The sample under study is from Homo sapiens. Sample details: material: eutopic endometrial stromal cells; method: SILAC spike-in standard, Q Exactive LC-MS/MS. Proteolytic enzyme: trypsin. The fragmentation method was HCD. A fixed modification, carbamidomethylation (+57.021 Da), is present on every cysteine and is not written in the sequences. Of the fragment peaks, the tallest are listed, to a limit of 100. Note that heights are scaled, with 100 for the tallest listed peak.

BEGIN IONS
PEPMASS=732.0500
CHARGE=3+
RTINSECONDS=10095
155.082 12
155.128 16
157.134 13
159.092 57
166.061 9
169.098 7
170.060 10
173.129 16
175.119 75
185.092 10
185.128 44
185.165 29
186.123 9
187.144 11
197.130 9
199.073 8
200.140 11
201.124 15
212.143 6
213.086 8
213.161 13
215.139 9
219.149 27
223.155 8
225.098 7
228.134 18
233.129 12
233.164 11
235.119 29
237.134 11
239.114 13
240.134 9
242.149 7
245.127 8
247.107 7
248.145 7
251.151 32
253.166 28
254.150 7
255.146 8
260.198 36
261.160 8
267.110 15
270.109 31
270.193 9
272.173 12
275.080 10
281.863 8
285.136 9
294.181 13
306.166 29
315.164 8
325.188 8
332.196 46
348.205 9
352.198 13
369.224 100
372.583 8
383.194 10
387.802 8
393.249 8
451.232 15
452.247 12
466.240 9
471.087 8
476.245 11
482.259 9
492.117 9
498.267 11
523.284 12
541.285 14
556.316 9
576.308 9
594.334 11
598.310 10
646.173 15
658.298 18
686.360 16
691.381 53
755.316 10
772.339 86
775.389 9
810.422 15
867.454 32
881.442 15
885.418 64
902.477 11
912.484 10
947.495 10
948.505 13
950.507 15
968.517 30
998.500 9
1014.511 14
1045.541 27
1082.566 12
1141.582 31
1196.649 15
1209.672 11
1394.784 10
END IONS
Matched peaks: 175.119 y1, 253.166 b2-NH3, 255.146 y2-NH3, 270.193 b2, 272.173 y2, 315.164 int(LNS), 325.188 int(PLN), 332.196 b6-H2O²⁺, 352.198 y3-NH3, 369.224 y3, 476.245 b9-NH3²⁺, 498.267 y4, 658.298 y5, 755.316 y6-NH3, 772.339 y6, 885.418 y7, 950.507 b9-H2O, 968.517 b9, 998.500 y8
Peptide call: IRPLNSEGTLN[Deamidated]LLNCEPPR [0.65]; alternatively IRPLNSEGTLNLLNCEPPR picked at isotope +1 [0.35]
Either deamidation, or the instrument picked a heavier isotope.
Observed mass: 2193.128 Da